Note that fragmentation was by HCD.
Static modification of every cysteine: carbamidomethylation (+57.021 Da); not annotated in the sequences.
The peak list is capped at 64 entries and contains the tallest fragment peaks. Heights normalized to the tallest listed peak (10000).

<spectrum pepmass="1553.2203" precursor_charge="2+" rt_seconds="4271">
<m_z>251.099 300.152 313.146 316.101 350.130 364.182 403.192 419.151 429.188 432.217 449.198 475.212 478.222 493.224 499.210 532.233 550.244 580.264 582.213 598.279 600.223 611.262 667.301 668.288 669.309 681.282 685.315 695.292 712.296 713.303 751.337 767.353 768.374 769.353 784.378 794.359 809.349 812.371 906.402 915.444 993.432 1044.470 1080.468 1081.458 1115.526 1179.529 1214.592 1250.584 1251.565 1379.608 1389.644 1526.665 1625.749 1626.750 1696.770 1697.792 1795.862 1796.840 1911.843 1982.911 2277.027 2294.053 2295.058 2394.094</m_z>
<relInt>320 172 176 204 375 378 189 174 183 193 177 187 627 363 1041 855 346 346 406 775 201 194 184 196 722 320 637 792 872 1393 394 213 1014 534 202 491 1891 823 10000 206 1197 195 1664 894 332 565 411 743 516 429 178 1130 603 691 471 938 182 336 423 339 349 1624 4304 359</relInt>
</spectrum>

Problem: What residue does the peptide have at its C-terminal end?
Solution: Histidine, i.e. H.

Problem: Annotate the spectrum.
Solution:
* 316.101 = y2
* 429.188 = y3
* 712.296 = y6
* 809.349 = y7
* 906.402 = y8
* 993.432 = y9
* 1080.468 = y10
* 1179.529 = y11
* 1250.584 = y12
* 1379.608 = y13
* 1526.665 = y14
* 1625.749 = y15
* 1696.770 = y16
* 1795.862 = y17
* 2294.053 = y22
* 251.099 = b2
* 364.182 = b3
* 493.224 = b4
* 550.244 = b5
* 713.303 = b6
* 812.371 = b7
* 2394.094 = b23
* 2277.027 = y22-NH3
* 475.212 = b4-H2O
* 532.233 = b5-H2O
* 695.292 = b6-H2O
* 794.359 = b7-H2O
* 685.315 = a6
* 784.378 = a7
* 300.152 = int. IEG
* 313.146 = int. PSQ
* 350.130 = int. EGY
* 449.198 = int. EGYV
* 478.222 = int. PPPAD
* 499.210 = int. PSQAD
* 598.279 = int. PSQADV
* 1626.750 = y15 13C
* 2295.058 = y22 13C

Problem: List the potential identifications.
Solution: SYIEGYVPSQADVAVFEAVSSPPPADLCH
Chance of being right: 0.99
Competing matches: none

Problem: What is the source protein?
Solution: Elongation factor 1-beta (EEF1B2, P24534), residues 23 to 51.

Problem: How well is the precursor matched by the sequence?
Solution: Theoretical m/z 1553.2291; mass error -5.7 ppm.